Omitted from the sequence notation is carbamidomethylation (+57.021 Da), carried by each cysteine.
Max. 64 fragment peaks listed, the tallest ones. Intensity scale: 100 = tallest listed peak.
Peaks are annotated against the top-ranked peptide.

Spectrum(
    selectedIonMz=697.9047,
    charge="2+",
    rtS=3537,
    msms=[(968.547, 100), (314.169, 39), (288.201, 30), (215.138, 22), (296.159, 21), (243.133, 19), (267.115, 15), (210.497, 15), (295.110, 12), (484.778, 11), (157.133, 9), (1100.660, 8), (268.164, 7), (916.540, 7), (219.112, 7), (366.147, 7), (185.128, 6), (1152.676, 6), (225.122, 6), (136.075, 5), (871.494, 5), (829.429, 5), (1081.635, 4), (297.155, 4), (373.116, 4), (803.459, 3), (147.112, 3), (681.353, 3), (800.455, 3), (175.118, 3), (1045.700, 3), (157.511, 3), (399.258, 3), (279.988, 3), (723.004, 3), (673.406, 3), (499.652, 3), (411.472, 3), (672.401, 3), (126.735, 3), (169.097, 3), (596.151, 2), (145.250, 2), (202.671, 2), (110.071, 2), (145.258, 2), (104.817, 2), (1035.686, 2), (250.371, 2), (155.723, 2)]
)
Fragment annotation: y1 (175.118); y2 (288.201); y6 (672.401); y7 (800.455); y8 (871.494); y9 (968.547); y9^2+ (484.778); y10 (1081.635); y11 (1152.676); b2 (243.133); b3 (314.169); b2-H2O (225.122); b3-H2O (296.159); a2 (215.138); int. IA-CO (157.133); int. PA (169.097); int. IA (185.128); int. PAQ (297.155)
Ranked matches:
#1 EIAIPAQGIVDIR (99%)
PTMs: none
Molecular formula: C62H107N17O19
Theoretical neutral mass: 1393.7929 Da
Bond coverage: 8 of 12
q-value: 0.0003
Protein match: Transcriptional activator protein Pur-beta-like isoform X1 (LOC116306205, A0A6P8IY80)
Position in protein: 156-168

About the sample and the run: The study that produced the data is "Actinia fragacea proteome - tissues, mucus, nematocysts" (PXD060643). Sample species: Actinia fragacea. Peptides were produced with trypsin as the protease. The data come from Q Exactive HF.